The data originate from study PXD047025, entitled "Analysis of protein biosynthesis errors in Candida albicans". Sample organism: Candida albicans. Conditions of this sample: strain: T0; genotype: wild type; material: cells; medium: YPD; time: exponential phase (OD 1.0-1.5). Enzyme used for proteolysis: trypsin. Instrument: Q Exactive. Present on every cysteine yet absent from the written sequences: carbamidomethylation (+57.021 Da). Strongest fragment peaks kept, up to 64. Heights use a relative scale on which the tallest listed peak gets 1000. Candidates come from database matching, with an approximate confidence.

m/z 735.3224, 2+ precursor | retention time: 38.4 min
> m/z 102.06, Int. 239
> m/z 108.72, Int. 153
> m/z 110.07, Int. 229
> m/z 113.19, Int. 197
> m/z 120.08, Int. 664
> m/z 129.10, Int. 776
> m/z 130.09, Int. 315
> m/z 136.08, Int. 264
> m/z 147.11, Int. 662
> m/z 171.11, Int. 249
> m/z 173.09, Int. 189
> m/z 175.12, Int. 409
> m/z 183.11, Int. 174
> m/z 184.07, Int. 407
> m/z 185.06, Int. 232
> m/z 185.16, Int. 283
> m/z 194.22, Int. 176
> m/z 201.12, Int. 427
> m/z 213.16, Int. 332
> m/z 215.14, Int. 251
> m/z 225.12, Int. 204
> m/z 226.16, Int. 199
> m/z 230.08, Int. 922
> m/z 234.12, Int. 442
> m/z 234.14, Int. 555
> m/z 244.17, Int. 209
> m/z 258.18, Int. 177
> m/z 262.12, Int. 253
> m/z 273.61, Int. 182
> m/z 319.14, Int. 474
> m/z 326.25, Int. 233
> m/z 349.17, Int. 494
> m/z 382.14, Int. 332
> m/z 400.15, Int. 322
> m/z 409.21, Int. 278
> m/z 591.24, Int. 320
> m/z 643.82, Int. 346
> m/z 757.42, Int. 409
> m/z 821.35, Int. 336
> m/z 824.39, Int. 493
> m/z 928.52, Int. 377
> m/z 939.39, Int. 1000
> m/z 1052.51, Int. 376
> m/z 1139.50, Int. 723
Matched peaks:
Imm-F: 120.08
y(1)-H2O: 129.10
y(1)-NH3: 130.09
y(1): 147.11
int SI-H2O: 183.11
int SI: 201.12
b(2): 230.08
y(2): 234.14
y(3): 349.17
b(4)-H2O: 400.15
y(7): 824.39
y(8): 939.39
y(9): 1052.51
y(10): 1139.50
Best match: NDTSIDFDNVDSK
Conf.: secure
Molecular formula: C60H92N16O27
Monoisotopic mass: 1468.6318 Da
Precursor mass error: -1.0 ppm
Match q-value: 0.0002
Precursor neutral mass: 1468.630 Da